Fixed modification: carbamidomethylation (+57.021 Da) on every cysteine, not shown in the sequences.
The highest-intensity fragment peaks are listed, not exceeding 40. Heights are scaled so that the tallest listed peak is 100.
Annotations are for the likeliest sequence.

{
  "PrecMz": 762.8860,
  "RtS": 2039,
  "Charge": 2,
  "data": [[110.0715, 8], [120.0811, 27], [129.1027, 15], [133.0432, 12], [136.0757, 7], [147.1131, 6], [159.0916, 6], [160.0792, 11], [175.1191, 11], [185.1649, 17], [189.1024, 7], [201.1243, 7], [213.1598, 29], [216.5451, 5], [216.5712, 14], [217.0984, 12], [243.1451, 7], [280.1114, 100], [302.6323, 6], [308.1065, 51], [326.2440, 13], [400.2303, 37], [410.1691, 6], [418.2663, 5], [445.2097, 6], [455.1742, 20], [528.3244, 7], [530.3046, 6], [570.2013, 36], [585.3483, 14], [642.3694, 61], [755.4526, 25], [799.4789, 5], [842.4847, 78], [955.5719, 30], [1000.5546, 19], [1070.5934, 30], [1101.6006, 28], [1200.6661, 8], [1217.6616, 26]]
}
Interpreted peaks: 120.0811 immonium F, 133.0432 a1, 175.1191 y1, 201.1243 int IS, 243.1451 int GGK, 280.1114 a2, 308.1065 b2, 400.2303 y4, 410.1691 int FFD, 455.1742 b3, 528.3244 y5, 570.2013 b4, 585.3483 y6, 642.3694 y7, 755.4526 y8, 842.4847 y9, 955.5719 y10, 1070.5934 y11, 1217.6616 y12
Top hit: CFFDISIGGKPAGR - near certain
Molecular formula: C68H105N19O19S; Monoisotopic mass: 1523.7555 Da; Precursor mass error: +1.3 ppm; Bond coverage: 10 of 13; Protein match: Peptidyl-prolyl cis-trans isomerase (EmuJ_000920600, A0A068YAK8); Protein positions: 5-18; Order not shown by the fragments: C1-F2, P11-G13
Apparently also in the isolation window: VILVTGGSGLVGQGIR/2 at m/z 763.46, with 213.1598 b2, 326.2440 b3, 530.3046 y5, 799.4789 y8, 1000.5546 y11, 1101.6006 y12, 1200.6661 y13

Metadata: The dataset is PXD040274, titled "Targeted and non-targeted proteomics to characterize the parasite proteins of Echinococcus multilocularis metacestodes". The sample originates from Echinococcus multilocularis. The sample: material: metacestode vesicle tissue; method: nanoLC C18, Q Exactive, data-dependent label-free. Proteins were digested with trypsin. Fragmentation | HCD.